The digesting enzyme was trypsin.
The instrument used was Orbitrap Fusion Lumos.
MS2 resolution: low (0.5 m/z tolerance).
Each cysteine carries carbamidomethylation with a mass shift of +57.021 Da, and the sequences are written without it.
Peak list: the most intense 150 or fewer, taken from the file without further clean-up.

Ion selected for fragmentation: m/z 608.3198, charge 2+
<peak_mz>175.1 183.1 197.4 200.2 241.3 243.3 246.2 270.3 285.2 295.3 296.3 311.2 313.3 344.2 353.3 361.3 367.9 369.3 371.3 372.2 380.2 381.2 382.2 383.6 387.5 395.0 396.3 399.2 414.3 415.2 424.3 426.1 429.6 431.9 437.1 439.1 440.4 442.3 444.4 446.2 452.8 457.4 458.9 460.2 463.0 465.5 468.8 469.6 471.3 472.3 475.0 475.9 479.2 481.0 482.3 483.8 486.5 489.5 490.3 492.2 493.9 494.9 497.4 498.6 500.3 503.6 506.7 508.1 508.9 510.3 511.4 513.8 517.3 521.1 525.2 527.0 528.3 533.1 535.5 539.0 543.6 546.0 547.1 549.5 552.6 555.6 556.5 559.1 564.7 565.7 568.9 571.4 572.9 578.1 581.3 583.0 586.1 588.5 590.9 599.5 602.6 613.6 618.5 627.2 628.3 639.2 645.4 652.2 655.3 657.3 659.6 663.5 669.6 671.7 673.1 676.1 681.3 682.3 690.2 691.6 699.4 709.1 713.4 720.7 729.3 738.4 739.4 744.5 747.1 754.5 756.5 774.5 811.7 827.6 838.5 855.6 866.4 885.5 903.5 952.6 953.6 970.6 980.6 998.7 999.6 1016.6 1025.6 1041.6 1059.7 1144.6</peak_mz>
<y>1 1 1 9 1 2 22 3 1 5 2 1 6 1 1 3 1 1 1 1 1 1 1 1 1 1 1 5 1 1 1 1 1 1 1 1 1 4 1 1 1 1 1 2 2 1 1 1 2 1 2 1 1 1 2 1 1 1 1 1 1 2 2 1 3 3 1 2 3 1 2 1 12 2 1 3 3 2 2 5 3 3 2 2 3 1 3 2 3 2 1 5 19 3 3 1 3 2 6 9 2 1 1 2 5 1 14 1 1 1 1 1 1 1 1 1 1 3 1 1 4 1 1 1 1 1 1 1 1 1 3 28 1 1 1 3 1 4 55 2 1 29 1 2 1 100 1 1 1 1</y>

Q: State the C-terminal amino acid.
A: The residue is arginine (R).

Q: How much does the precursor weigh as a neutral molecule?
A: Using (m/z − 1.00728) × 2, the mass is 1214.625 Da.

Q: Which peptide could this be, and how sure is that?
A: AQLEKEINDR - good, 90% / AQLEEKINDR - speculative, 5%

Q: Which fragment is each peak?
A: 517.3 = y4; 774.5 = y6 +KE; 903.5 = y7 +E; 1016.6 = y8 +L; 508.9 = y8²⁺; 572.9 = y9²⁺ +Q; 200.2 = b2 +AQ; 313.3 = b3 +L; 442.3 = b4 +E; 699.4 = b6 +KE; 500.3 = y4-NH3; 628.3 = y5-H2O; 756.5 = y6-H2O; 885.5 = y7-H2O; 295.3 = b3-H2O; 682.3 = b6-NH3; 599.5 = parent-H2O²⁺

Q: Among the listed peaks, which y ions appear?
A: y4, y6, y7, y8 and y9.

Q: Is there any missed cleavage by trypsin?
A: 1 skipped, after K5.

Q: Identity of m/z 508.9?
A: m/z 508.9 = y8²⁺; the last 8 residues (LEKEINDR), charge 2+.

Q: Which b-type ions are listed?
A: b2, b3, b4 and b6.